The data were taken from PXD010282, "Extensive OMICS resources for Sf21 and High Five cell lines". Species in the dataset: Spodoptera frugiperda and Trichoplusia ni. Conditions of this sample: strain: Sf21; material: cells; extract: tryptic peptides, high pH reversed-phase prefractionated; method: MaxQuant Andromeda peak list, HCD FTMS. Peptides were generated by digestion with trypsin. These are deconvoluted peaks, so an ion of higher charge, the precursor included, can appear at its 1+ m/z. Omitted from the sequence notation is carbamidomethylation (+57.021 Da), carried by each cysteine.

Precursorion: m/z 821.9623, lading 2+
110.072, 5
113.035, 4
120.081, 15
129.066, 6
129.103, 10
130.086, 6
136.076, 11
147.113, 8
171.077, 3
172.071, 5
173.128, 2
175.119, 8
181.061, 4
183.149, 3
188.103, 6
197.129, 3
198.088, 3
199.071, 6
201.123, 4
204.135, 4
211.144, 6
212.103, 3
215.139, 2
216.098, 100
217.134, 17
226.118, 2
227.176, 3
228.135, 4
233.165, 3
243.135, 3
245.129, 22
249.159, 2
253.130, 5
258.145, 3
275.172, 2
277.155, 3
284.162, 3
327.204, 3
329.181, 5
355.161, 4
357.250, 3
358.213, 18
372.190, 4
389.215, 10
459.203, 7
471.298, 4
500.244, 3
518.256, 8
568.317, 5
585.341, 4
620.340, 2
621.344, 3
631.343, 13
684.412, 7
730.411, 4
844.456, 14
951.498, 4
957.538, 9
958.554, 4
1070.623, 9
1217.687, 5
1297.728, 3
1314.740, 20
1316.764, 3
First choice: TNIPFLLNVLENQK
Posterior probability: 0.99
Alternatives: none in contention
Modifications: none
Calculated monoisotopic mass: 1641.9090 Da
Precursor mass error: +0.6 ppm
Observed mass: 1641.910 Da
Marked peaks: 120.08 immonium F | 129.10 y1-H2O | 130.09 y1-NH3 | 147.11 y1 | 183.15 internal IP-CO | 188.10 a2 | 198.09 b2-H2O | 199.07 b2-NH3 | 211.14 internal IP | 215.14 internal LE-CO | 216.10 b2 | 217.13 internal PF-CO | 227.18 internal LL | 228.14 internal NI | 243.14 internal LE | 245.13 internal PF | 258.15 y2-NH3 | 275.17 y2 | 327.20 internal LNV | 329.18 b3 | 358.21 internal IPF | 372.19 y3-NH3 | 389.22 y3 | 471.30 internal IPFL | 500.24 y4-H2O | 518.26 y4 | 585.34 internal PFLLN | 631.34 y5 | 684.41 internal PFLLNV | 730.41 y6 | 844.46 y7 | 957.54 y8 | 1070.62 y9 | 1217.69 y10 | 1297.73 y11-NH3 | 1314.74 y11